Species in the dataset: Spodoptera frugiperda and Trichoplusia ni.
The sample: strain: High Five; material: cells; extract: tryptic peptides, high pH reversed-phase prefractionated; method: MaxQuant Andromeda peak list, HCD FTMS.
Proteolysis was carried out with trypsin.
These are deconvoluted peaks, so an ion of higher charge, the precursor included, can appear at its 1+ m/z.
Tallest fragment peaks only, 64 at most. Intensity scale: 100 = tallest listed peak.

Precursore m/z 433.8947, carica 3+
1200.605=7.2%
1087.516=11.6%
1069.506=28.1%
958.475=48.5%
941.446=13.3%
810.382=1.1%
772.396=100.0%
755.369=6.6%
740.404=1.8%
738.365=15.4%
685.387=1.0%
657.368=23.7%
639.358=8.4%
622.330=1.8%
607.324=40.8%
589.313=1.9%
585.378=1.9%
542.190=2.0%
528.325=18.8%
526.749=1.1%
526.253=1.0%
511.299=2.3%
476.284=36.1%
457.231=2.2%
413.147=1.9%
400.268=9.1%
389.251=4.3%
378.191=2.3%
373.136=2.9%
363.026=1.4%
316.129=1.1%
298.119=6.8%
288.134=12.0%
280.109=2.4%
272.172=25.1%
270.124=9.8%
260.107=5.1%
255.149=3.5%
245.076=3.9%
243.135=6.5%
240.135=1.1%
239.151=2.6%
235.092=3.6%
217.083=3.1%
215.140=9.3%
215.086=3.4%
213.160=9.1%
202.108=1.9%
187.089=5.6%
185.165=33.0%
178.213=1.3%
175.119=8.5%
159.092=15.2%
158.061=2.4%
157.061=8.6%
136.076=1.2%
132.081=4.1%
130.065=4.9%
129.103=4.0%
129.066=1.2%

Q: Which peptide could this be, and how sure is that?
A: VLEWN[+0.9840]EQKPR 0.99

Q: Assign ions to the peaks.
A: 159.092 imm. W, 175.119 y_1, 185.165 a_2, 213.160 b_2, 215.140 LE-CO internal, 217.083 N[+0.9840]E-CO internal, 243.135 LE internal, 245.076 N[+0.9840]E internal, 272.172 y_2, 288.134 EW-CO internal, 298.119 EW-H2O internal, 316.129 EW internal, 373.136 N[+0.9840]EQ internal, 378.191 y_6-NH3 2+, 400.268 y_3, 511.299 y_4-NH3, 528.325 y_4, 639.358 y_5-H2O, 657.368 y_5, 755.369 y_6-NH3, 772.396 y_6, 941.446 y_7-NH3, 958.475 y_7, 1069.506 y_8-H2O, 1087.516 y_8, 1200.605 y_9

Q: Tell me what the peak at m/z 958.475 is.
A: The signal at m/z 958.475 is annotated y_7: the last 7 residues (WNEQKPR), charge 1+.

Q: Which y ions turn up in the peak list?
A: y1, y2, y3, y4, y5, y6, y7, y8 and y9.

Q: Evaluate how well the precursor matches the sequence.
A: Calculated m/z: 433.8946; error: +0.3 ppm.

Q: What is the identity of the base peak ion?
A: Ion: y_6. m/z: 772.396. Corresponds to the last 6 residues (NEQKPR), charge 1+.